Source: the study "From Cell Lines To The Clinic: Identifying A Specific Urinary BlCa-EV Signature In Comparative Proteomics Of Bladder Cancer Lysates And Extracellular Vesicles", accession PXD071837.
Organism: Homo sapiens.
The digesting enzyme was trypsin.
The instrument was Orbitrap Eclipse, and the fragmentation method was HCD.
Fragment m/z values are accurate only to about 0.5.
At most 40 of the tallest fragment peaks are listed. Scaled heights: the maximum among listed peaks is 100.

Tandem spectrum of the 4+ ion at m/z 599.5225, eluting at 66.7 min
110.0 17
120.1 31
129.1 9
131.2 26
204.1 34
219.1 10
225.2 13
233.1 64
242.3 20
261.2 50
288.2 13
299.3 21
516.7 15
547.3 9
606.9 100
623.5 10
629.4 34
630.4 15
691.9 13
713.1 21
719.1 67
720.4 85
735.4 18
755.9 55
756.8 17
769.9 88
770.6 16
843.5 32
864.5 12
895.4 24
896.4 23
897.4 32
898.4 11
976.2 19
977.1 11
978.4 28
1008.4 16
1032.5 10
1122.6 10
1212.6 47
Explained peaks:
m/z 204.1: y2
m/z 735.4: y7
m/z 895.4: y8
m/z 1032.5: y9
m/z 516.7: y9 2+
m/z 629.4: y11 2+
m/z 547.3: y14 3+
m/z 719.1: y19 3+
m/z 242.3: b2
m/z 129.1: y1-H2O
m/z 225.2: b2-NH3
m/z 1008.4: b9-NH3
m/z 110.0: Imm-H
Assignment: LQN(deam)GDLDHMIPQHC(cam)SSELDGK
Estimated confidence: fairly high
Modifications: deamidation on N3 and carbamidomethylation on C14 | Molecular formula: C98H155N29O37S2 | Share of listed intensity explained: 25% | Bonds covered: 7 of 20 | Source protein: Metal cation symporter ZIP14 (SLC39A14, Q15043) | Protein's organism: Homo sapiens